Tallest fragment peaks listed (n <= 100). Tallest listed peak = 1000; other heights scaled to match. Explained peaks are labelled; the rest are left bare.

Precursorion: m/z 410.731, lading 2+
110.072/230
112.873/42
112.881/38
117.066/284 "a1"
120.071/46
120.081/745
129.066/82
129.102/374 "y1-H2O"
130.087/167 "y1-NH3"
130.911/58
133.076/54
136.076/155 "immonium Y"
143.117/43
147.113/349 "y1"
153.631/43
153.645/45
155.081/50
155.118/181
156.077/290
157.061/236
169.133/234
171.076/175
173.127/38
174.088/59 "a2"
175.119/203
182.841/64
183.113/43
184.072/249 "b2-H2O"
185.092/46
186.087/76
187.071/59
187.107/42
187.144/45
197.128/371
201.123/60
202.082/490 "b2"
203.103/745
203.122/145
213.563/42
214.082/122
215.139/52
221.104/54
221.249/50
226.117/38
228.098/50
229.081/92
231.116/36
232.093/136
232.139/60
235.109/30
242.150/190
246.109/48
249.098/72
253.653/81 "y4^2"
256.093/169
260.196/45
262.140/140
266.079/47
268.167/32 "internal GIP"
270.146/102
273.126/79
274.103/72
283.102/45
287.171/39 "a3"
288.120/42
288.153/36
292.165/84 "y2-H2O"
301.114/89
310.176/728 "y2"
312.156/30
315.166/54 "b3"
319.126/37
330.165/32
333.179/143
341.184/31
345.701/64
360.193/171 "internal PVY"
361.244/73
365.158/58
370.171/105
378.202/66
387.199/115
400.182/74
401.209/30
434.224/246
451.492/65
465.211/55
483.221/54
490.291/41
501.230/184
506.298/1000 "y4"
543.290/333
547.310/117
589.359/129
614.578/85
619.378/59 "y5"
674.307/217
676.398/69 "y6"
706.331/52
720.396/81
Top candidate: [Carbamidomethyl]-SGIPVYK [0.85]
Monoisotopic mass: 819.4491 Da | Backbone bonds with an ion: 5 of 6 | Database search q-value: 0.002 | From protein: Histone demethylase JHD2 (JHD2, P47156) | Position in protein: 494-500 | Residues the ladder does not order: P4-V5

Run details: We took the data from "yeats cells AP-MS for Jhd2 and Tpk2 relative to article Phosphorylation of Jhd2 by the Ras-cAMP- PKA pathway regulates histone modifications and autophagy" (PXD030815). The sample originates from Saccharomyces cerevisiae. The sample: material: affinity-purified protein complexes from cell lysate; medium: YPD rich medium; time: grown to OD600 1.0; extract: anti-FLAG or IgG bead affinity purification, on-bead trypsin digest. The protein sample was treated with trypsin for digestion. Spectra were acquired by HCD fragmentation; the instrument was Q Exactive HF.